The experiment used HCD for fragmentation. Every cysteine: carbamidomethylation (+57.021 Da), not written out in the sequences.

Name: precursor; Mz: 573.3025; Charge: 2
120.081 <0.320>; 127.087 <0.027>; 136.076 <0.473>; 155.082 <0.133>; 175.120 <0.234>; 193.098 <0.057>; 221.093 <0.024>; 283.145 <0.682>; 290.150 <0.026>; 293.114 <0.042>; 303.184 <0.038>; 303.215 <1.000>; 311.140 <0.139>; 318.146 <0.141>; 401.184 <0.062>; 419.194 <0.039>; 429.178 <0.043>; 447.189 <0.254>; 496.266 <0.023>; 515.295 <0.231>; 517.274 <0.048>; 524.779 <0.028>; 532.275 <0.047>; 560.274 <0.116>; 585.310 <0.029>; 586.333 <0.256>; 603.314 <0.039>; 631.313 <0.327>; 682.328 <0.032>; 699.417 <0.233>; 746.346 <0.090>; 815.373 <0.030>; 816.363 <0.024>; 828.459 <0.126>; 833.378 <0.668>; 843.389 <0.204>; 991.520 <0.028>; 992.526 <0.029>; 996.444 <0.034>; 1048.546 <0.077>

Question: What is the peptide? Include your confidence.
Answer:
  PGYELAPDKR, high, 99%

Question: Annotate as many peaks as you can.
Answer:
175.12	y1
303.22	y2
515.30	y4
586.33	y5
699.42	y6
828.46	y7
991.52	y8
496.27	y8 2+
1048.55	y9
524.78	y9 2+
155.08	b2
318.15	b3
447.19	b4
560.27	b5
631.31	b6
843.39	b8
429.18	b4-H2O
127.09	a2
290.15	a3
419.19	a4
532.28	a5
603.31	a6
193.10	int(GY-CO)
221.09	int(GY)
293.11	int(YE)
136.08	Imm-Y
992.53	y8 iso1

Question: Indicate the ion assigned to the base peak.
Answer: You are looking at y2 at m/z 303.215, which corresponds to the last 2 residues (KR), charge 1+.

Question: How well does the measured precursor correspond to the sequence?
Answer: From the calculated m/z, 573.3011, an error of +2.4 ppm follows.

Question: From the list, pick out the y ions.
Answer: y1, y2, y4, y5, y6, y7, y8 and y9.

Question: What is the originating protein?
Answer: Bone morphogenetic protein 1 (BMP1, P13497), residues 576 to 585.